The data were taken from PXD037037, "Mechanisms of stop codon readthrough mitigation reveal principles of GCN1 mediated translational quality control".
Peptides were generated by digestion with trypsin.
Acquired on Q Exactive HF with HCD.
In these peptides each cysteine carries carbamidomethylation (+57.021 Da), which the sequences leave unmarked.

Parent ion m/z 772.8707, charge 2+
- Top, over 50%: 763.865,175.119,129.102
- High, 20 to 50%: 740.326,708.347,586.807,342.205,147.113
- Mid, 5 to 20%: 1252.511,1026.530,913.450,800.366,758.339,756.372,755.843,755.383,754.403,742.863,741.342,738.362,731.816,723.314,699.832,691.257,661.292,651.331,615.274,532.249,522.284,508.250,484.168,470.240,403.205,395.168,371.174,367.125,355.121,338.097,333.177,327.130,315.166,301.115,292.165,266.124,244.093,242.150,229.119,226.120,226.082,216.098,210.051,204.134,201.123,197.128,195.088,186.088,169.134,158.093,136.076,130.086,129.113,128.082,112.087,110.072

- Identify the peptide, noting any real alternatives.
    ENEELIREENNR - 99%

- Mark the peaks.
  175.119 → y1
763.865 → prec-H2O++
708.347 → y11++
586.807 → y9++
244.093 → b2
800.366 → y6-NH3
522.284 → y8++
913.450 → y7-NH3
226.082 → b2-H2O
1026.530 → y8-NH3
661.292 → y5
216.098 → a2
158.093 → y1-NH3
484.168 → b4-H2O
699.832 → y11-NH3++
403.205 → y3
532.249 → y4
129.113 → imm(R)
112.087 → imm(R-NH3)
651.331 → y10++

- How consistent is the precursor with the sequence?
  The deviation from the calculated m/z of 772.8686 is +2.7 ppm.

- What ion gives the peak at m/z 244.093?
  That's b2 at m/z 244.093, in other words the first 2 residues (EN), charge 1+.